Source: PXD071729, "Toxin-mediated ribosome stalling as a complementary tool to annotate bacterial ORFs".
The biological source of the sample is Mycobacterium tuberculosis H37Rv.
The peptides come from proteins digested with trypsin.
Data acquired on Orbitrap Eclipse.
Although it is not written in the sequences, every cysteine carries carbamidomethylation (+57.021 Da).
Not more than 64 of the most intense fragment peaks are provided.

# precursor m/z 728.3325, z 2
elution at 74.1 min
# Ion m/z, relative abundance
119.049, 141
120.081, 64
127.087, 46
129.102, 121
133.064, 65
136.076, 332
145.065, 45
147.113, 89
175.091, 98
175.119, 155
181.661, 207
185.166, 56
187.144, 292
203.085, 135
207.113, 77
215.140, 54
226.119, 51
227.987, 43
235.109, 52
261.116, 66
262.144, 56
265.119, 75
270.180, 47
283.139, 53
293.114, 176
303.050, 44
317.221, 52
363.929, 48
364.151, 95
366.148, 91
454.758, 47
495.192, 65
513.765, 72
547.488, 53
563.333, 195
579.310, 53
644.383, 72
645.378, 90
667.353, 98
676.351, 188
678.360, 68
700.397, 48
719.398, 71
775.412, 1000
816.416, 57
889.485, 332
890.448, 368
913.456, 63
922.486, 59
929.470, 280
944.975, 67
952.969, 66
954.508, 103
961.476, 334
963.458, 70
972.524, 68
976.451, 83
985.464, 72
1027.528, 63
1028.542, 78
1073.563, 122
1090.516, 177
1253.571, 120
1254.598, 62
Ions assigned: y1 +R 175.119, y5 563.333, y6 +D 678.360, y7 +P 775.412, y8 +D 890.448, y9 +A 961.476, y10 +E 1090.516, y11 +Y 1253.571, b2 +MA 203.085, b3 +Y 366.148, b4 +E 495.192, a2 175.091, internal AY-CO 207.113, internal AY 235.109, internal YE-CO 265.119, internal YE 293.114, internal AYE 364.151, imm(F) 120.081, imm(Y) 136.076
Best hit: MAYEADPDAFVAR
Posterior probability: 99%
Other candidates: none close
Monoisotopic mass: 1454.6500 Da | Share of listed intensity explained: 48% | Bond coverage: 8 of 12 | Residues the ladder does not order: M1-A2, A9-A12